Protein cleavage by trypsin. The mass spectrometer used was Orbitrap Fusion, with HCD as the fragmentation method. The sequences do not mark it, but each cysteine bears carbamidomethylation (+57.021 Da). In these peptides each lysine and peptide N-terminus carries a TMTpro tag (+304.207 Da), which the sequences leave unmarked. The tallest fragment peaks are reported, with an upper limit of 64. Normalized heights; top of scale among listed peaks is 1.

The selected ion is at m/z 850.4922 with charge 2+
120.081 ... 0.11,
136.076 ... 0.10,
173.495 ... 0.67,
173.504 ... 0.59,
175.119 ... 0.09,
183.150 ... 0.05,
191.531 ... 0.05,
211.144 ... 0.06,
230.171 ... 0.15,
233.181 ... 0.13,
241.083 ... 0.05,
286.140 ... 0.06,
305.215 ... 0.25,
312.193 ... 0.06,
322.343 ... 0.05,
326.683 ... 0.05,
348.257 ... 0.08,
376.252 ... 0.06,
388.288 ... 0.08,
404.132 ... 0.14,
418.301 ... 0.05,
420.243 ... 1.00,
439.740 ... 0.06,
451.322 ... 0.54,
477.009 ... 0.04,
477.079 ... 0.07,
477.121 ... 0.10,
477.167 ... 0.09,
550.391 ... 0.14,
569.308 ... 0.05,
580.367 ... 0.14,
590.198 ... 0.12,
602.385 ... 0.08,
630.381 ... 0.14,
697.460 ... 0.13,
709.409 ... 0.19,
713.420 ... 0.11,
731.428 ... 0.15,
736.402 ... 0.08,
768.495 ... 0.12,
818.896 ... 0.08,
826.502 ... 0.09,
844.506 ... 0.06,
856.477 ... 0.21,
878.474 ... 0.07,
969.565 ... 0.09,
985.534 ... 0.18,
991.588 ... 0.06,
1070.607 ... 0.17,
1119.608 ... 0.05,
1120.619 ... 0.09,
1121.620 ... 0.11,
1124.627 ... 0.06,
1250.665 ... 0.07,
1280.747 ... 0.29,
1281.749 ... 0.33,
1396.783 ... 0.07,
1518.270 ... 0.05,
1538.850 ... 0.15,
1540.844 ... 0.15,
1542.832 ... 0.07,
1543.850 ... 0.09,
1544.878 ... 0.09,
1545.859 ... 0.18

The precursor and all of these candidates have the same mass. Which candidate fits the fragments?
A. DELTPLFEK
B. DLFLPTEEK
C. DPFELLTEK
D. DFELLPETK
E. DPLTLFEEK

E; DPLTLFEEK.

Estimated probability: 0.99
Peak labels: 120.081: Imm-F, 305.215: intact tag, 312.193: PLT internal, 420.243: b1, 451.322: y1, 580.367: y2, 602.385: a3, 630.381: b3, 709.409: y3, 713.420: b4-H2O, 731.428: b4, 826.502: b5-H2O, 844.506: b5, 856.477: y4, 969.565: y5, 991.588: b6, 1070.607: y6, 1120.619: b7, 1121.620: b7+i, 1280.747: y8, 1281.749: y8+i